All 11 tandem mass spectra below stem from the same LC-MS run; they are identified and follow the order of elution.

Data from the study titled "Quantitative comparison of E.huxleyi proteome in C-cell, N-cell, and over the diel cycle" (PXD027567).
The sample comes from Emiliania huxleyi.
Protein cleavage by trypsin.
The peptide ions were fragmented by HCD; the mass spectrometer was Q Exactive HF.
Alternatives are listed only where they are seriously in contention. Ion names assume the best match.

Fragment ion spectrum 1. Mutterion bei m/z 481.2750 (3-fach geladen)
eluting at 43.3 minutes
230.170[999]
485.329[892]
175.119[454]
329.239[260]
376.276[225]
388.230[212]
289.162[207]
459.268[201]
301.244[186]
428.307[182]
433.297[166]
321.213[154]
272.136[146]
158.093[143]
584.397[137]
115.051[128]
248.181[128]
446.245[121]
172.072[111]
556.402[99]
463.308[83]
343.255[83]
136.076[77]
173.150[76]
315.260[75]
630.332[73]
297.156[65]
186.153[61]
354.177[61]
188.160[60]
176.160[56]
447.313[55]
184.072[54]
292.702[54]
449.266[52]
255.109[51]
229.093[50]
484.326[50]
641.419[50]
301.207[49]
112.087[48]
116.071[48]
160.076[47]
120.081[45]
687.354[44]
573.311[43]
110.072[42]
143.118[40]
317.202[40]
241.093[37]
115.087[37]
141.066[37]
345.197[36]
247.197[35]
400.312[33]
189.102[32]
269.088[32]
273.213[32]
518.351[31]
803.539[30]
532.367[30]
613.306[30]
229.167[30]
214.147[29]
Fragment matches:
175.119 → y1 +R
289.162 → y2 +N
388.230 → y3 +V
459.268 → y4 +A
573.311 → y5 +N
630.332 → y6 +G
687.354 → y7 +G
329.239 → b1 +[TMT6plex]-V
428.307 → b2 +V
485.329 → b3 +G
584.397 → b4 +V
641.419 → b5 +G
158.093 → y1-17
272.136 → y2-17
613.306 → y6-17
301.244 → a1
400.312 → a2
556.402 → a4
115.051 → internal GG
172.072 → internal GN
229.093 → internal GGN
112.087 → immonium R-17
230.170 → cleaved tag
Proposed peptide: [TMT6plex]-VVGVGGGGGNAVNR
Probability correct: 99%
Modified residues: a TMT 6/10/11-plex tag on the N-terminus
Formula: C57[13C]4H105N20[15N]O19

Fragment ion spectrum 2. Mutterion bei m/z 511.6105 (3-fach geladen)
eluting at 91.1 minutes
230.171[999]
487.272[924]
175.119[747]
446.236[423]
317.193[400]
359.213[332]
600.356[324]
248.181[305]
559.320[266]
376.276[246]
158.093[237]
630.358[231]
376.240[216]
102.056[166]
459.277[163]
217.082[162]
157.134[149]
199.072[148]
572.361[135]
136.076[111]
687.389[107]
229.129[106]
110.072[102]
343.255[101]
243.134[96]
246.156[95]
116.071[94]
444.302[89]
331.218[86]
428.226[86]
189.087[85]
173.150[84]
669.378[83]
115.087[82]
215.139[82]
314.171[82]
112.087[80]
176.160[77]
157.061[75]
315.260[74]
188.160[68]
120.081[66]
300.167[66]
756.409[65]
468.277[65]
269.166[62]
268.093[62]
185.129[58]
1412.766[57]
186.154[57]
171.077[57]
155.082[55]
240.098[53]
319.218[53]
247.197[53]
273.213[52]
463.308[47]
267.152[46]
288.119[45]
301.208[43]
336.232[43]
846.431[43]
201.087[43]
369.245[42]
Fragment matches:
175.119 → y1 +R
246.156 → y2 +A
317.193 → y3 +A
446.236 → y4 +E
559.320 → y5 +L
630.358 → y6 +A
846.431 → y8 +SE
359.213 → b1 +[TMT6plex]-E
487.272 → b2 +Q
600.356 → b3 +L
687.389 → b4 +S
158.093 → y1-17
229.129 → y2-17
300.167 → y3-17
428.226 → y4-18
669.378 → b4-18
756.409 → b5-18
331.218 → a1
459.277 → a2
572.361 → a3
157.134 → internal AL-28
185.129 → internal AL
189.087 → internal SE-28
199.072 → internal SE-18
201.087 → internal EA
215.139 → internal LE-28
217.082 → internal SE
243.134 → internal LE
288.119 → internal SEA
314.171 → internal EAL
102.056 → immonium E
112.087 → immonium R-17
230.171 → cleaved tag
Proposed peptide: [TMT6plex]-EQLSSEALEAAR
Probability correct: 99%
Modified residues: a TMT 6/10/11-plex tag on the N-terminus
Formula: C61[13C]4H110N17[15N]O24

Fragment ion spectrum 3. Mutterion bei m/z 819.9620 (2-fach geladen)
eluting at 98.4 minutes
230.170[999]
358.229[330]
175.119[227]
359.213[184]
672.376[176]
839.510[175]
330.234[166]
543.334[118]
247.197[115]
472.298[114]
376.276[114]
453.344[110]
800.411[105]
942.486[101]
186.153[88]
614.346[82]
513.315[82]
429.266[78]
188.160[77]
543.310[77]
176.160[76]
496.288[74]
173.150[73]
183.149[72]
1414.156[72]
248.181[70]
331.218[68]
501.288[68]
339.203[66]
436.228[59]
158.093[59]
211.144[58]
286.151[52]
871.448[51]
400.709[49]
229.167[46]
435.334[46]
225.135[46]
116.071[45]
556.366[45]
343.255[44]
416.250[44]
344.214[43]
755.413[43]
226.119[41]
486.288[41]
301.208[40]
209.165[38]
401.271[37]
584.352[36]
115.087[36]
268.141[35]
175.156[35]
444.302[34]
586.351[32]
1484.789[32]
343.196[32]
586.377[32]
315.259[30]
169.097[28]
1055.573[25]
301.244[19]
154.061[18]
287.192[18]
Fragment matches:
175.119 → y1 +R
513.315 → y4 +PLQ
584.352 → y5 +A
839.510 → y8 +AAL
358.229 → b1 +[TMT6plex]-Q
429.266 → b2 +A
486.288 → b3 +G
543.310 → b4 +G
614.346 → b5 +A
800.411 → b7 +AD
871.448 → b8 +A
942.486 → b9 +A
1055.573 → b10 +L
158.093 → y1-17
286.151 → y2-17
496.288 → y4-17
330.234 → a1
401.271 → a2
586.351 → a5
339.203 → internal PLQ
230.170 → cleaved tag
Proposed peptide: [TMT6plex]-QAGGAADAALAPLQR
Probability correct: 99%
Modified residues: a TMT 6/10/11-plex tag on the N-terminus
Formula: C67[13C]4H120N21[15N]O22

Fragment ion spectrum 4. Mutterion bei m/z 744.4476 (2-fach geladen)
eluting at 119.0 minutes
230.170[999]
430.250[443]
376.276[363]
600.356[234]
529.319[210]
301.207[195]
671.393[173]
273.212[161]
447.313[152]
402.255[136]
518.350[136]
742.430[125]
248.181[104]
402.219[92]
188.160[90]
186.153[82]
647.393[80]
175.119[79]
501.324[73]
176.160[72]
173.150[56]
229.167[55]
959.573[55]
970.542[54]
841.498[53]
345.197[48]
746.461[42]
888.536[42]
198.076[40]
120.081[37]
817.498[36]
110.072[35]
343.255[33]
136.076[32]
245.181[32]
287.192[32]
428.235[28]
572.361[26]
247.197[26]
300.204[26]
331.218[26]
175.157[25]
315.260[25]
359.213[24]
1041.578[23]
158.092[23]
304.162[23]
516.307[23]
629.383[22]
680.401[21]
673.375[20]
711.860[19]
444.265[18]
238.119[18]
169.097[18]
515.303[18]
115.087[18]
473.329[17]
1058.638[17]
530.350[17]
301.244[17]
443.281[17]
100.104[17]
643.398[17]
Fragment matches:
376.276 → y1 +K[TMT6plex]
447.313 → y2 +A
518.350 → y3 +A
647.393 → y4 +E
746.461 → y5 +V
817.498 → y6 +A
888.536 → y7 +A
959.573 → y8 +A
1058.638 → y9 +V
301.207 → b1 +[TMT6plex]-A
430.250 → b2 +E
529.319 → b3 +V
600.356 → b4 +A
671.393 → b5 +A
742.430 → b6 +A
841.498 → b7 +V
970.542 → b8 +E
1041.578 → b9 +A
629.383 → y4-18
273.212 → a1
402.255 → a2
501.324 → a3
572.361 → a4
643.398 → a5
230.170 → cleaved tag
Proposed peptide: [TMT6plex]-AEVAAAVEAAK[TMT6plex]
Probability correct: 99%
Modified residues: a TMT 6/10/11-plex tag on the N-terminus and a TMT 6/10/11-plex tag on K11
Formula: C60[13C]8H116N14[15N]2O20

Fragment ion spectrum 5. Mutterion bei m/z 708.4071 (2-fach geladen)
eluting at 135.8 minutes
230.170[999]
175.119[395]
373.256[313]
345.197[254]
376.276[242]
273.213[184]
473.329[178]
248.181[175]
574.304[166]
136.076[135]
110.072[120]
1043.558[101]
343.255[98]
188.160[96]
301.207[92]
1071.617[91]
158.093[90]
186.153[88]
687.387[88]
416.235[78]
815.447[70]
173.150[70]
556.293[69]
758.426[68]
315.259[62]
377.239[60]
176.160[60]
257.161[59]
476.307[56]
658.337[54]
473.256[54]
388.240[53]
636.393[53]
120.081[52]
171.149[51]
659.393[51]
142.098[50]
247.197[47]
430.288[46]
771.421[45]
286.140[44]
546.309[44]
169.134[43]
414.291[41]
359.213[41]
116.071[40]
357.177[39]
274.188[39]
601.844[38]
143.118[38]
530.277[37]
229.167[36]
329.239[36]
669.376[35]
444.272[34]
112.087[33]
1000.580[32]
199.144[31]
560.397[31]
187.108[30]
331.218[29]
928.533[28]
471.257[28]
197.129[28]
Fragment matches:
175.119 → y1 +R
274.188 → y2 +V
373.256 → y3 +V
1000.580 → y10
1071.617 → y11 +A
345.197 → b1 +[TMT6plex]-D
416.235 → b2 +A
473.256 → b3 +G
574.304 → b4 +T
687.387 → b5 +I
758.426 → b6 +A
815.447 → b7 +G
928.533 → b8 +L
1043.558 → b9 +D
158.093 → y1-17
257.161 → y2-17
471.257 → y4-17
556.293 → b4-18
669.376 → b5-18
388.240 → a2
546.309 → a4
659.393 → a5
286.140 → internal GLD
357.177 → internal AGLD
112.087 → immonium R-17
230.170 → cleaved tag
Proposed peptide: [TMT6plex]-DAGTIAGLDVVR
Probability correct: 99%
Modified residues: a TMT 6/10/11-plex tag on the N-terminus
Formula: C58[13C]4H107N16[15N]O20

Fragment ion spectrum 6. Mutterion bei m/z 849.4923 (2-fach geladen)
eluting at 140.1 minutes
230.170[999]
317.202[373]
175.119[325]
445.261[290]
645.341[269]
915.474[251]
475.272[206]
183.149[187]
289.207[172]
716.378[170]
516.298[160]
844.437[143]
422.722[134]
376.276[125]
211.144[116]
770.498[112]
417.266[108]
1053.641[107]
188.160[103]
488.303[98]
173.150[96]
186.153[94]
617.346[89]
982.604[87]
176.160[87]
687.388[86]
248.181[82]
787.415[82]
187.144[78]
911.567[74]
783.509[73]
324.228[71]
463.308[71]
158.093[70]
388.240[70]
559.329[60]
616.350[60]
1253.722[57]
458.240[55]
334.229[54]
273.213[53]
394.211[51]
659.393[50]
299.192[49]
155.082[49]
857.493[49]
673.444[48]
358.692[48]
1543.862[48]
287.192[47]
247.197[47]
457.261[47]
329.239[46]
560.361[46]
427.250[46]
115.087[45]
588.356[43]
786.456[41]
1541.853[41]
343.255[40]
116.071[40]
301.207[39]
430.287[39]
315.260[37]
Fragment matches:
175.119 → y1 +R
783.509 → y7
911.567 → y9 +GA
982.604 → y10 +A
1053.641 → y11 +A
1253.722 → y13 +AE
317.202 → b1 +[TMT6plex]-S
445.261 → b2 +Q
516.298 → b3 +A
645.341 → b4 +E
716.378 → b5 +A
787.415 → b6 +A
844.437 → b7 +G
915.474 → b8 +A
158.093 → y1-17
427.250 → b2-18
289.207 → a1
417.266 → a2
488.303 → a3
617.346 → a4
183.149 → internal PI-28
211.144 → internal PI
324.228 → internal PIL
230.170 → cleaved tag
Proposed peptide: [TMT6plex]-SQAEAAGAPILATIR
Probability correct: 99%
Modified residues: a TMT 6/10/11-plex tag on the N-terminus
Formula: C71[13C]4H129N20[15N]O23

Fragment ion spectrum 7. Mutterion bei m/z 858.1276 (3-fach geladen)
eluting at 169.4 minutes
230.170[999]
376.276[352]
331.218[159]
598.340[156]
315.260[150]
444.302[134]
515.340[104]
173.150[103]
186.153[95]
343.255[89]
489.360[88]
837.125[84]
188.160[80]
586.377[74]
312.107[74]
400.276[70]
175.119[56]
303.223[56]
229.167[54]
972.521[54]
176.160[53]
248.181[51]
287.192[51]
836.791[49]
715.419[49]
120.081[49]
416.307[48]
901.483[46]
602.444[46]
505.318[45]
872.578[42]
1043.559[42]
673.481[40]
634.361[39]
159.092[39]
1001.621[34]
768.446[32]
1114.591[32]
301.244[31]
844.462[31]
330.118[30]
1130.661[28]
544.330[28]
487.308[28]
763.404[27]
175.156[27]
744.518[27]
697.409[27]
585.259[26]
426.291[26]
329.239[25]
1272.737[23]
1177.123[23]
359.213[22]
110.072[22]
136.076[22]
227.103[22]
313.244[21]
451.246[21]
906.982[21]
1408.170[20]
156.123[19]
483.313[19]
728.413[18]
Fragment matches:
376.276 → y1 +K[TMT6plex]
505.318 → y2 +E
634.361 → y3 +E
763.404 → y4 +E
343.255 → b1 +[TMT6plex]-I
400.276 → b2 +G
487.308 → y2-18
483.313 → b3-64
598.340 → b4-64
697.409 → b5-64
768.446 → b6-64
315.260 → a1
836.791 → precursor-64^3
120.081 → immonium F
159.092 → immonium W
230.170 → cleaved tag
837.125 → precursor-64^3 isotope
Proposed peptide: [TMT6plex]-IGM[Oxidation]DVAASEFWK[TMT6plex]EEEK[TMT6plex]
Probability correct: 90%
Modified residues: a TMT 6/10/11-plex tag on the N-terminus, oxidation on M3, a TMT 6/10/11-plex tag on K12 and a TMT 6/10/11-plex tag on K16
Formula: C107[13C]12H185N22[15N]3O35S

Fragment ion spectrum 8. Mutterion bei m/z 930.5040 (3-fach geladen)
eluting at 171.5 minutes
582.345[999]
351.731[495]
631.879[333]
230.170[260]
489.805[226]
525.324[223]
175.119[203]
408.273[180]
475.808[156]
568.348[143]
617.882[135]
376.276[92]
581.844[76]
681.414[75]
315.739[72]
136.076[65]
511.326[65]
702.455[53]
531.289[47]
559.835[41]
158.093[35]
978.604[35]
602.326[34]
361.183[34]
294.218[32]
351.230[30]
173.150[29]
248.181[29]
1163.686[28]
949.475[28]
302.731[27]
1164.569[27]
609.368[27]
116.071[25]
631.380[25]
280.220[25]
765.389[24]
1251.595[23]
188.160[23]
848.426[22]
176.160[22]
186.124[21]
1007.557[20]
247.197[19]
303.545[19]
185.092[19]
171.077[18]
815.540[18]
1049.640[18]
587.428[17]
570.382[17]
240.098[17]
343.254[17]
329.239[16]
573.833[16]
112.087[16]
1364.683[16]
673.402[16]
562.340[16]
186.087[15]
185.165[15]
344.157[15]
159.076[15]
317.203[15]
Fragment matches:
175.119 → y1 +R
361.183 → y3 +AD
531.289 → y5 +GI
602.326 → y6 +A
765.389 → y7 +Y
587.428 → b1 +[TMT6plex]-K[TMT6plex]
294.218 → b1^2
702.455 → b2 +D
351.731 → b2^2
815.540 → b3 +L
408.273 → b3^2
978.604 → b4 +Y
489.805 → b4^2
1049.640 → b5 +A
525.324 → b5^2
1163.686 → b6 +N
582.345 → b6^2
631.879 → b7^2 +V
681.414 → b8^2 +V
158.093 → y1-17
344.157 → y3-17
848.426 → y8-64
949.475 → y9-64
1164.569 → y12-64
1251.595 → y13-64
1364.683 → y14-64
573.833 → b6-17^2
159.076 → internal GT
186.087 → internal AN
112.087 → immonium R-17
136.076 → immonium Y
230.170 → cleaved tag
Proposed peptide: [TMT6plex]-K[TMT6plex]DLYANVVLSGGTTM[Oxidation]YAGIADR
Probability correct: 99%
Modified residues: a TMT 6/10/11-plex tag on the N-terminus, a TMT 6/10/11-plex tag on K1 and oxidation on M15
Formula: C117[13C]8H203N29[15N]2O38S

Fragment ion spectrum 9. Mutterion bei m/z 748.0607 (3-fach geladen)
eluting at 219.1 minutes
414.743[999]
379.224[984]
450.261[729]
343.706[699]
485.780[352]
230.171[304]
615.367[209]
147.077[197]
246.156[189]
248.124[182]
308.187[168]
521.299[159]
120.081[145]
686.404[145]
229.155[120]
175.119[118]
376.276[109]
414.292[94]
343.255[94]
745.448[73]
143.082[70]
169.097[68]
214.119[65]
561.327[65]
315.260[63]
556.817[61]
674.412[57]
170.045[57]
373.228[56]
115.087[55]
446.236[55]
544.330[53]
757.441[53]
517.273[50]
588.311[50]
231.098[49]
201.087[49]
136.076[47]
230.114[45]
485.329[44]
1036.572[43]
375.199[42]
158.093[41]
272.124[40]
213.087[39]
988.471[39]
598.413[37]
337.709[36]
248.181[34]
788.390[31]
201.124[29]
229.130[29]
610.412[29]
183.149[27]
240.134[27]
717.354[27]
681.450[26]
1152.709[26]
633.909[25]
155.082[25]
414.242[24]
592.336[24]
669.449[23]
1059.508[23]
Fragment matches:
175.119 → y1 +R
246.156 → y2 +A
375.199 → y3 +E
446.236 → y4 +A
517.273 → y5 +A
588.311 → y6 +A
717.354 → y7 +E
788.390 → y8 +A
988.471 → y10 +AE
1059.508 → y11 +A
544.330 → b4
615.367 → b5 +A
686.404 → b6 +A
757.441 → b7 +A
158.093 → y1-17
229.130 → y2-17
230.171 → cleaved tag
Proposed peptide: [TMT6plex]-TAAAAAAAAAAAAAAEAEAAAEAR
Probability correct: 90%
Modified residues: a TMT 6/10/11-plex tag on the N-terminus
Formula: C90[13C]4H157N28[15N]O34

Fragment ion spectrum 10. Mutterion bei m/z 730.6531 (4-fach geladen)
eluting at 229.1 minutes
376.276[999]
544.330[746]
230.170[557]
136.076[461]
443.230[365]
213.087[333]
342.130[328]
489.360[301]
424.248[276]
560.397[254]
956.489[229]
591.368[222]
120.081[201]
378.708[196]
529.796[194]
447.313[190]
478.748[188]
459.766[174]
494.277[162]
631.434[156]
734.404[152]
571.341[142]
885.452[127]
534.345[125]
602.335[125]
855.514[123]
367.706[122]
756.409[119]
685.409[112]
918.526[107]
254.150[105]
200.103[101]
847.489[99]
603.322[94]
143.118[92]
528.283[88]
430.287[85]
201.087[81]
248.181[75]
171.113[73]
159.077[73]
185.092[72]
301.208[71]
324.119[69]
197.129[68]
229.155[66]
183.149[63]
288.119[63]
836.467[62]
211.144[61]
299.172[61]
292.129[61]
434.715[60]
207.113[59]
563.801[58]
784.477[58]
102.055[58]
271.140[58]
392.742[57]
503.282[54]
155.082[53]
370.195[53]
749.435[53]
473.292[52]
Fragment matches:
376.276 → y1 +K[TMT6plex]
447.313 → y2 +A
534.345 → y3 +S
591.368 → y4 +G
749.435 → y6 +GT
836.467 → y7 +S
430.287 → b2 +[TMT6plex]-SI
544.330 → b3 +N
756.409 → b5 +PD
885.452 → b6 +E
956.489 → b7 +A
200.103 → internal GAA
271.140 → internal QAA
292.129 → internal AYG
299.172 → internal AVQ
324.119 → internal PDE-18
342.130 → internal PDE
102.055 → immonium E
136.076 → immonium Y
230.170 → cleaved tag
Proposed peptide: [TMT6plex]-SINPDEAVAYGAAVQAAILSGTGSAK[TMT6plex]
Probability correct: 90%
Modified residues: a TMT 6/10/11-plex tag on the N-terminus and a TMT 6/10/11-plex tag on K26
Formula: C122[13C]8H213N31[15N]2O42

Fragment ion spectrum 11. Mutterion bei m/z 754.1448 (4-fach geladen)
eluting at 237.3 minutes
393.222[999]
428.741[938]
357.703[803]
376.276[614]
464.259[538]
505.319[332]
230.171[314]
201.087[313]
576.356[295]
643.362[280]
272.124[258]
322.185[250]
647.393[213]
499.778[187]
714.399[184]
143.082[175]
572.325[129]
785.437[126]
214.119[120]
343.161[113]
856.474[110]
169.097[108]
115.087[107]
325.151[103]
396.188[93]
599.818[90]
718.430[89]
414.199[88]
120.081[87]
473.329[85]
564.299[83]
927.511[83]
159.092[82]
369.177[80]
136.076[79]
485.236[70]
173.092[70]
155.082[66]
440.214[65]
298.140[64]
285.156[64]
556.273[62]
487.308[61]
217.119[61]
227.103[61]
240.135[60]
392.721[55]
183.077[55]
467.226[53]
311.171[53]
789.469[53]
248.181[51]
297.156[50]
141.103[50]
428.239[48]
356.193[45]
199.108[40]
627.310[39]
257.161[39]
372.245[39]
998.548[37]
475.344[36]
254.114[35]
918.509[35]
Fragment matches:
376.276 → y1 +K[TMT6plex]
505.319 → y2 +E
576.356 → y3 +A
647.393 → y4 +A
718.430 → y5 +A
789.469 → y6 +A
918.509 → y7 +E
372.245 → b2 +[TMT6plex]-AA
572.325 → b4 +AE
643.362 → b5 +A
714.399 → b6 +A
785.437 → b7 +A
856.474 → b8 +A
927.511 → b9 +A
998.548 → b10 +A
487.308 → y2-18
214.119 → internal AAA
254.114 → internal AAE-18
272.124 → internal AAE
285.156 → internal AAAA
343.161 → internal AAEA
230.171 → cleaved tag
Proposed peptide: [TMT6plex]-AAAEAAAAAAEAEAAAAAEAAAAEAAAAEK[TMT6plex]
Probability correct: 99%
Modified residues: a TMT 6/10/11-plex tag on the N-terminus and a TMT 6/10/11-plex tag on K30
Formula: C121[13C]8H211N33[15N]2O47